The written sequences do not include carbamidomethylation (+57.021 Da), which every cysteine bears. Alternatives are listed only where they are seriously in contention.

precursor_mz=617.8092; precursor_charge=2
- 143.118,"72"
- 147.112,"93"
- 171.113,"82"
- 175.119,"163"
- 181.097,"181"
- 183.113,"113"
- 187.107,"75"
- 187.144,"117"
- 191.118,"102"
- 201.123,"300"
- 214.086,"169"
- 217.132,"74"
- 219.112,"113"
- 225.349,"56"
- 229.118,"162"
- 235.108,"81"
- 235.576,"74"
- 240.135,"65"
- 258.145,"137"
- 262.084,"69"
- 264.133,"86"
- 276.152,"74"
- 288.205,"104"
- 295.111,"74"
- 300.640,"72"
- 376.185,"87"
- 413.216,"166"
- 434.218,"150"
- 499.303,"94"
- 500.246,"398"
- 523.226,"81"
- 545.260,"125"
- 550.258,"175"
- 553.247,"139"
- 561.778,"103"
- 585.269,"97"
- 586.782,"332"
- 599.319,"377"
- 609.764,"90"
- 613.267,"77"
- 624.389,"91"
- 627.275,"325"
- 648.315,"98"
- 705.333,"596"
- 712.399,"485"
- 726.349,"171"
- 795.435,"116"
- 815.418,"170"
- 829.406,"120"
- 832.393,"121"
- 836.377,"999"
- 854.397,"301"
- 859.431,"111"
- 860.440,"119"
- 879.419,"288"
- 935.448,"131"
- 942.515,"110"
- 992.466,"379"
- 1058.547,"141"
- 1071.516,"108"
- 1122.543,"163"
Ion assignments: 147.112 y1 +K; 276.152 y2 +E; 413.216 y3 +H; 500.246 y4 +S; 599.319 y5 +V; 712.399 y6 +I; 859.431 y7 +M[+15.9949]; 229.118 b2 +LD; 376.185 b3 +F; 523.226 b4 +M[+15.9949]; 258.145 y2-H2O; 795.435 y7-CH4SO; 201.123 a2; 860.440 y7 isotope
Peptide candidates:
* LDFM[+15.9949]IVSHEK, 0.99
PTMs: oxidation on M4; Share of listed intensity explained: 26%; Cleavages seen: 8 of 9; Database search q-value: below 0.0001; Taxon: Bdellovibrio bacteriovorus; Measured neutral mass: 1233.604 Da; Stretches of unproven order: L1-D2
Likely co-fragmented peptide: M[+15.9949]PGVMGVDVCR [z=2] - 175.119 y1; 434.218 y3; 648.315 y5; 705.333 y6; 836.377 y7; 935.448 y8; 992.466 y9

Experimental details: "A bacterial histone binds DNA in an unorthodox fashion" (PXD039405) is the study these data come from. The sample: organism: Bdellovibrio bacteriovorus; material: cells; extract: whole cell extract; method: Q Exactive, HCD, 120 min gradient. The enzyme used for digestion was trypsin. Spectra were acquired by HCD fragmentation.